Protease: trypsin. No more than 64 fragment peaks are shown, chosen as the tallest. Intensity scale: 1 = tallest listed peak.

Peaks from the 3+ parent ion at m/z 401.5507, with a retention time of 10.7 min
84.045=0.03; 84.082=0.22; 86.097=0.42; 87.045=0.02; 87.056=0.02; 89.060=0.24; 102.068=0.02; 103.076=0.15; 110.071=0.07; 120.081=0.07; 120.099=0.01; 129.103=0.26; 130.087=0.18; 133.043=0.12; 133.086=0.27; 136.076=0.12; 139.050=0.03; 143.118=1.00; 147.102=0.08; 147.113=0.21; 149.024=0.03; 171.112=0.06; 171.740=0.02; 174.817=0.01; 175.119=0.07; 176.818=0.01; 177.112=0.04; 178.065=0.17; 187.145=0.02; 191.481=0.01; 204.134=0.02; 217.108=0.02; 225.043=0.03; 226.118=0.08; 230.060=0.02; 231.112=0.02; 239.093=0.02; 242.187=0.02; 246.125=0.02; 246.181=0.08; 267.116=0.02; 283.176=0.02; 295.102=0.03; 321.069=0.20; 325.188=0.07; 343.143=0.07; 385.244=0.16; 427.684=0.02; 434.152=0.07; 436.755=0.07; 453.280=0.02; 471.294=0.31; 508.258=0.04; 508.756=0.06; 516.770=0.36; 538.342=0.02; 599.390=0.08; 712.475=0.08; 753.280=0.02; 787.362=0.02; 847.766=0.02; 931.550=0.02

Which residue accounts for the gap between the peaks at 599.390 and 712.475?
The step is 113.085; leucine or isoleucine (L/I) has residue mass 113.084 and matches it.

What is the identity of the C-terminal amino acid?
K (lysine).

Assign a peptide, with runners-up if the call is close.
GIC[Carbamidomethyl]C[Carbamidomethyl]LKPQVK - 0.99

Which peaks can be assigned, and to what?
{"143.118": "a2", "86.097": "immonium L/I", "516.770": "y8++", "471.294": "y4", "129.103": "y1-H2O", "84.082": "immonium K-NH3", "147.113": "y1", "321.069": "C[Carbamidomethyl]C[Carbamidomethyl] internal", "130.087": "y1-NH3", "133.043": "immonium C(cam)", "226.118": "PQ internal", "246.181": "y2", "712.475": "y6", "599.390": "y5", "434.152": "IC[Carbamidomethyl]C[Carbamidomethyl] internal", "436.755": "y7++", "325.188": "PQV internal", "171.112": "b2", "508.258": "y8-NH3++", "84.045": "immonium Q-NH3", "453.280": "y4-H2O", "242.187": "LK internal"}

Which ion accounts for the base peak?
The peak at m/z 143.118 belongs to a2, i.e. the first 2 residues (GI), charge 1+, minus CO.

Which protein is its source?
Polyphosphate kinase (ppk, O25654, Helicobacter pylori), residues 559 to 568.